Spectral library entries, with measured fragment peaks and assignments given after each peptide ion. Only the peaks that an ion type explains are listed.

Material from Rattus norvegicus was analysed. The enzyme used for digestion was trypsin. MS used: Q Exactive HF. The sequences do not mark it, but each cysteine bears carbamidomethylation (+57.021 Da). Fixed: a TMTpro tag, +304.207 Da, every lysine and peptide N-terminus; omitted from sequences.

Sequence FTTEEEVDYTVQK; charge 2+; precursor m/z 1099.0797
1. 136.076 | 18 imm(Y)
2. 305.214 | 127 tag ion
3. 424.288 | 78 a1
4. 451.320 | 281 y1
5. 452.283 | 227 b1
6. 525.336 | 16 a2
7. 553.331 | 104 b2
8. 561.368 | 22 y2-H2O
9. 562.351 | 61 y2-NH3
10. 579.378 | 269 y2
11. 636.368 | 21 b3-H2O
12. 654.378 | 73 b3
13. 678.447 | 161 y3
14. 755.426 | 32 a4
15. 765.411 | 21 b4-H2O
16. 779.494 | 177 y4
17. 783.422 | 188 b4
18. 884.468 | 32 a5
19. 912.463 | 182 b5
20. 942.558 | 243 y5
21. 1013.509 | 42 a6
22. 1041.506 | 302 b6
23. 1057.585 | 163 y6
24. 1112.578 | 30 a7
25. 1140.575 | 197 b7
26. 1156.655 | 84 y7
27. 1237.591 | 35 b8-H2O
28. 1255.602 | 401 b8
29. 1285.697 | 56 y8
30. 1390.670 | 40 a9
31. 1396.730 | 15 y9-H2O
32. 1414.741 | 56 y9
33. 1418.665 | 140 b9
34. 1501.701 | 95 b10-H2O
35. 1519.713 | 129 b10
36. 1543.782 | 30 y10
37. 1600.771 | 86 b11-H2O
38. 1618.783 | 49 b11
39. 1644.830 | 35 y11
40. 1745.871 | 58 y12
41. 2197.154 | 1000 precursor
Chance of being right: 0.99

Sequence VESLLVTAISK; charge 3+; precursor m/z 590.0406
1. 145.097 | 35 internal TA-CO
2. 173.092 | 38 internal TA
3. 173.128 | 29 internal SL-CO
4. 183.113 | 82 internal SL-H2O
5. 201.123 | 49 internal SL
6. 305.214 | 67 tag ion
7. 404.283 | 60 b1
8. 451.320 | 344 y1
9. 533.325 | 86 b2
10. 538.352 | 641 y2
11. 602.347 | 105 b3-H2O
12. 620.357 | 276 b3
13. 651.436 | 289 y3
14. 705.446 | 69 y4-NH3
15. 715.431 | 172 b4-H2O
16. 722.473 | 113 y4
17. 733.441 | 1000 b4
18. 818.531 | 24 a5
19. 823.521 | 110 y5
20. 846.525 | 755 b5
21. 922.591 | 17 y6
22. 945.594 | 113 b6
23. 1028.631 | 121 b7-H2O
24. 1046.641 | 74 b7
25. 1099.673 | 18 b8-H2O
Chance of being right: 0.99

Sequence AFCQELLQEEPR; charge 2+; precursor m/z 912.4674
1. 158.092 | 13 y1-NH3
2. 175.119 | 46 y1
3. 255.145 | 69 y2-NH3
4. 272.172 | 281 y2
5. 305.214 | 38 tag ion
6. 348.256 | 43 a1
7. 376.251 | 111 b1
8. 401.214 | 42 y3
9. 418.139 | 12 internal CQE
10. 495.325 | 14 a2
11. 523.320 | 51 b2
12. 530.257 | 20 y4
13. 565.207 | 10 internal FCQE
14. 655.355 | 14 a3
15. 658.316 | 30 y5
16. 683.351 | 43 b3
17. 771.400 | 40 y6
18. 783.414 | 10 a4
19. 811.410 | 50 b4
20. 884.483 | 87 y7
21. 940.451 | 154 b5
22. 1013.527 | 42 y8
23. 1025.541 | 16 a6
24. 1053.535 | 111 b6
25. 1124.561 | 11 y9-NH3
26. 1141.584 | 38 y9
27. 1166.620 | 70 b7
28. 1294.678 | 27 b8
29. 1301.615 | 69 y10
30. 1423.720 | 31 b9
31. 1448.683 | 114 y11
32. 1552.763 | 36 b10
33. 1823.925 | 1000 precursor
Chance of being right: 0.99

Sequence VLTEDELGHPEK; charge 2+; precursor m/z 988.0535
1. 110.071 | 52 imm(H)
2. 305.214 | 74 tag ion
3. 376.288 | 77 a1
4. 404.282 | 225 b1
5. 451.319 | 151 y1
6. 517.366 | 115 b2
7. 580.362 | 43 y2
8. 618.414 | 59 b3
9. 677.415 | 1000 y3
10. 747.457 | 64 b4
11. 796.462 | 46 y4-H2O
12. 814.473 | 99 y4
13. 862.483 | 207 b5
14. 871.495 | 153 y5
15. 963.532 | 40 a6
16. 979.048 | 69 precursor-H2O++
17. 984.579 | 77 y6
18. 991.526 | 199 b6
19. 1076.615 | 28 a7
20. 1095.613 | 36 y7-H2O
21. 1104.610 | 177 b7
22. 1113.626 | 85 y7
23. 1161.631 | 307 b8
24. 1228.648 | 48 y8
25. 1270.696 | 238 a9
26. 1280.681 | 15 b9-H2O
27. 1298.691 | 345 b9
28. 1339.675 | 16 y9-H2O
29. 1357.691 | 39 y9
30. 1458.739 | 86 y10
31. 1496.791 | 16 a11
32. 1524.787 | 70 b11
33. 1571.822 | 132 y11
Chance of being right: 0.99

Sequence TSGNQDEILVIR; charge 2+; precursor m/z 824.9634
1. 175.119 | 69 y1
2. 271.176 | 13 y2-NH3
3. 288.203 | 13 y2
4. 305.214 | 39 tag ion
5. 387.271 | 13 y3
6. 406.262 | 32 b1
7. 500.355 | 13 y4
8. 613.439 | 42 y5
9. 664.359 | 16 b4
10. 742.482 | 151 y6
11. 792.414 | 19 b5
12. 815.958 | 30 precursor-H2O++
13. 857.508 | 15 y7
14. 907.443 | 48 b6
15. 985.566 | 12 y8
16. 1036.486 | 116 b7
17. 1156.633 | 33 y10
18. 1243.664 | 73 y11
19. 1262.653 | 37 b9
20. 1361.723 | 23 b10
21. 1648.918 | 1000 precursor
Chance of being right: 0.99